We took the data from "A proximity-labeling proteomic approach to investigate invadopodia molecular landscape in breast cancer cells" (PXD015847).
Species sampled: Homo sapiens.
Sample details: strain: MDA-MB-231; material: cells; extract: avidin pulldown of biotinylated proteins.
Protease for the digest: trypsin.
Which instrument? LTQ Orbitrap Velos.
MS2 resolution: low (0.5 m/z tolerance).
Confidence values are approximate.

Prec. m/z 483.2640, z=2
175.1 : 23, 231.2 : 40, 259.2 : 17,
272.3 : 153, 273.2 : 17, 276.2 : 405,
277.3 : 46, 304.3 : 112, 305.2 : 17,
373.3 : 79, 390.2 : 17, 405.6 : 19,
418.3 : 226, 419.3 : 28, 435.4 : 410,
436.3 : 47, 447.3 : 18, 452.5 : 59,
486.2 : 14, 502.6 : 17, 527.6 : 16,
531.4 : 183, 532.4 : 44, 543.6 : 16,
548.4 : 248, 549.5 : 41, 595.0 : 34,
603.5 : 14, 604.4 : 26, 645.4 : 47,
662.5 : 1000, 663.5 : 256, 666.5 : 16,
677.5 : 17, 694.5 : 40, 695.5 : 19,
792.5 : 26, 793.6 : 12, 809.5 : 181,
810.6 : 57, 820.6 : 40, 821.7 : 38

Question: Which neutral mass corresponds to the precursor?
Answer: The value is 964.513 Da, the product of (m/z − 1.00728) and 2.

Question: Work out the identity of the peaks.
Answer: 662.5 is y5+; 435.4 is y3+; 276.2 is a2+; 663.5 is y5+ iso1; 548.4 is y4+; 418.3 is b3+; 531.4 is b4+; 809.5 is y6+; 272.3 is y2+; 304.3 is b2+; 810.6 is y6+ iso1; 436.3 is y3+ iso1; 645.4 is y5-NH3+; 532.4 is b4+ iso1; 549.5 is y4+ iso1; 694.5 is b5+; 419.3 is b3+ iso1; 792.5 is y6-NH3+; 175.1 is y1+; 695.5 is b5+ iso1; 793.6 is y6-NH3+ iso1

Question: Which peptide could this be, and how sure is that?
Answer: [Carbamidomethyl]-VFNLYPR (fairly confident, 85%); anything else (doubtful, 15%)

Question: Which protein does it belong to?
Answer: Dihydropyrimidinase-related protein 2 (DPYSL2, Q16555), residues 391 to 397.